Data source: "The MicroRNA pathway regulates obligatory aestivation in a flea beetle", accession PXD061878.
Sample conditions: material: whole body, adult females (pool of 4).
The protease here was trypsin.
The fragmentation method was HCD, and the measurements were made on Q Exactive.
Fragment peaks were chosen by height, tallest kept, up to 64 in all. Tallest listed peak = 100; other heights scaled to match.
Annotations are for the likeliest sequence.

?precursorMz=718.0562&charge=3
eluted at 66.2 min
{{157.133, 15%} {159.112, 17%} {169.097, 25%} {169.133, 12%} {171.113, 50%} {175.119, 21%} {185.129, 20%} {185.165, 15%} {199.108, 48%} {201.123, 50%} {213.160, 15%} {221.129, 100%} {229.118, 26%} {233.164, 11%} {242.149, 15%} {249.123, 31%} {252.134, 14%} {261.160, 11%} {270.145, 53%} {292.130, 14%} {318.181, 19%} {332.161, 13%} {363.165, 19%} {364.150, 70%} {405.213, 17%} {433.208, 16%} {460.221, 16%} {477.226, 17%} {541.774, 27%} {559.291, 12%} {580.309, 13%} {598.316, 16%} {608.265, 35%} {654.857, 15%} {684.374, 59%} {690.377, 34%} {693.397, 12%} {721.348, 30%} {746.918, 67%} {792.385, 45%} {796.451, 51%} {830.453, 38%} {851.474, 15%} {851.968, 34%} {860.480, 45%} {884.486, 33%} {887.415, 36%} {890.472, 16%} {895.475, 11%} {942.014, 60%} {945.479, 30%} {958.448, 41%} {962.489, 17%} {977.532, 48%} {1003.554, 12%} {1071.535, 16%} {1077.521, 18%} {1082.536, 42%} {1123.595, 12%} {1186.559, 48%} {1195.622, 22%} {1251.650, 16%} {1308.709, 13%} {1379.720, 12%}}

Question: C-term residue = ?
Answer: R, that is, arginine.

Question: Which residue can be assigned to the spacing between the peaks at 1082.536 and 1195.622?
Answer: The gap equals 113.086 and corresponds to leucine or isoleucine (L/I), which has a residue mass of 113.084.

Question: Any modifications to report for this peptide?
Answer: No reportable modification.

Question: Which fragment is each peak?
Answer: y1 +R 175.119, y4 +EYI 580.309, y5 +L 693.397, y6 +H 830.453, y7 +D 945.479, y8 +H 1082.536, y8(2+) 541.774, y9 +L 1195.622, y9(2+) 598.316, y10 +L 1308.709, y10(2+) 654.857, y11(2+) +A 690.377, y12(2+) +L 746.918, y13(2+) +V 796.451, y14(2+) +Q 860.480, y15(2+) +Y 942.014, y16(2+) +A 977.532, y17(3+) +P 684.374, b2 +TP 199.108, b3 +A 270.145, b4 +Y 433.208, y14-18(2+) 851.474, y14-17(2+) 851.968, b3-18 252.134, a2 171.113, a3 242.149, a4 405.213, internal LA-28 157.133, internal PA 169.097, internal LA 185.129, internal VL-28 185.165, internal VL 213.160, internal YQ 292.130, internal PAY 332.161, internal AYQ 363.165, internal PAYQ 460.221, internal PAYQV 559.291

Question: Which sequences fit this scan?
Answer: TPAYQVLALLHDHLEYIR (99%)
Looks chimeric with: TFDLATETFFDK, 2+, precursor 717.84. Ions: b2 249.123, b3 364.150, y7 887.415, y8 958.448, y9 1071.535, y10 1186.559